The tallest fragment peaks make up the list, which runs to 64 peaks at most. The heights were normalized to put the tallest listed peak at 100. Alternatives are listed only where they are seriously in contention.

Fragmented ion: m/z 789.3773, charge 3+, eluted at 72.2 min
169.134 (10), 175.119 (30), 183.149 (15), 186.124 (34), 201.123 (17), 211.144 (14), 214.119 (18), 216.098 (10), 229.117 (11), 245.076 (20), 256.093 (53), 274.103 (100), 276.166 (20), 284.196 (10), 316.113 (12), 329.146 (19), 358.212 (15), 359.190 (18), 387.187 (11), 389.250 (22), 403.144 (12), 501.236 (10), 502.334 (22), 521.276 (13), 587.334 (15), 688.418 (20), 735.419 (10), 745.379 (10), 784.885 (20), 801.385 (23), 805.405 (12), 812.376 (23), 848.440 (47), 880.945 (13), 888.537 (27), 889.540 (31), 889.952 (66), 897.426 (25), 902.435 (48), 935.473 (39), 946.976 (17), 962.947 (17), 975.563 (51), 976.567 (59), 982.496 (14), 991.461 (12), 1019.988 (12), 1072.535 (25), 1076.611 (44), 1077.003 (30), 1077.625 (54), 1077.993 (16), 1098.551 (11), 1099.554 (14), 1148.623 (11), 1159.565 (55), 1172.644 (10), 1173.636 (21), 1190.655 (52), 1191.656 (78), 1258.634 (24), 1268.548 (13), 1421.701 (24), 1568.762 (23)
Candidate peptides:
- TGDEANPIFYVSHSPWNLYR [secure, 99%]
Mods: none
Calculated monoisotopic mass: 2365.1127 Da
Explained intensity: 37%
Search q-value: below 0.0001
Annotated peaks: 175.119 (y1); 256.093 (b3-H2O); 274.103 (b3); 316.113 (internal-DEA); 358.212 (internal-PIF); 403.144 (b4); 521.276 (internal-PIFY); 784.885 (y12²⁺); 848.440 (y6); 880.945 (y14-H2O²⁺); 889.952 (y14²⁺); 935.473 (y7); 946.976 (y15²⁺); 982.496 (y16²⁺); 1072.535 (y8); 1159.565 (y9); 1258.634 (y10); 1421.701 (y11); 1568.762 (y12)

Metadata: This one is from Maribacter sp. MAR_2009_72. Proteolytic enzyme: trypsin. How were the spectra acquired? On Q Exactive HF, using HCD.